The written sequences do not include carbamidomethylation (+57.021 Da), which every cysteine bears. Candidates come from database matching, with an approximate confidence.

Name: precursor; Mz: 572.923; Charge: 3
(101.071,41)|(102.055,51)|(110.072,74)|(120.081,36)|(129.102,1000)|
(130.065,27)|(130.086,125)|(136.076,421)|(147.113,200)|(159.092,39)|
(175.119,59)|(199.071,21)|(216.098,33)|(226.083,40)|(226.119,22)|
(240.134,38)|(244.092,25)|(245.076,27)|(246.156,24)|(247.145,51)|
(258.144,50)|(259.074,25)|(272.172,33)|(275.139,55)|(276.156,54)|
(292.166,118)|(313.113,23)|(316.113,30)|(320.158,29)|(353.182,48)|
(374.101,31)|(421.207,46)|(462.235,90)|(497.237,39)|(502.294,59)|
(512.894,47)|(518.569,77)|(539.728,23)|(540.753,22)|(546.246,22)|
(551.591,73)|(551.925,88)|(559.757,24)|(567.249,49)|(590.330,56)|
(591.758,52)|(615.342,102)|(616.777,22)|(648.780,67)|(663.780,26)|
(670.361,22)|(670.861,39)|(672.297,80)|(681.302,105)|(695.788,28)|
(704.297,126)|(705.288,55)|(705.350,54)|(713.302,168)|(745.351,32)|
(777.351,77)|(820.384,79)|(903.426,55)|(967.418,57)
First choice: YKENSQM[Oxidation]DDKWEK
Certainty: confident, 99%
Mods: oxidation on M7
Calculated mass: 1715.7461 Da
Explained intensity: 77%
Bonds covered: 11 of 12
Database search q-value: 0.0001
Taxon: Mus musculus
Stretches of unproven order: S5-Q6
Ions assigned: 101.071 [immonium Q], 102.055 [immonium E], 129.102 [y1-H2O], 130.086 [y1-NH3], 136.076 [immonium Y], 147.113 [y1], 159.092 [immonium W], 216.098 [internal SQ], 226.083 [internal EN-H2O], 244.092 [internal EN], 258.144 [y2-H2O], 275.139 [b2-NH3], 276.156 [y2], 292.166 [b2], 353.182 [y5^2+], 421.207 [b3], 462.235 [y3], 518.569 [y12^3+], 539.728 [y8-NH3^2+], 551.591 [precursor-CH4SO^3+], 551.925 [precursor-CH4SO^3+ isotope], 559.757 [y9-CH4SO^2+], 567.249 [precursor-NH3^3+], 590.330 [y4], 591.758 [y9^2+], 616.777 [y10-CH4SO^2+], 648.780 [y10^2+], 681.302 [y11-CH4SO^2+], 704.297 [y11-H2O^2+], 705.350 [y5], 713.302 [y11^2+], 745.351 [y12-CH4SO^2+], 777.351 [y12^2+], 820.384 [y6], 903.426 [y7-CH4SO], 967.418 [y7]

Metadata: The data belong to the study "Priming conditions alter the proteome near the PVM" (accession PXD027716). Sample origin: Mus musculus. Recorded for this sample: strain: T. gondii ME49 expressing GFP and luciferase; material: bone marrow-derived dendritic cells; treatment: Toxoplasma gondii infection; time: 2 h post-infection. Digest: trypsin. Fragmentation was carried out by HCD, with Q Exactive HF as the instrument.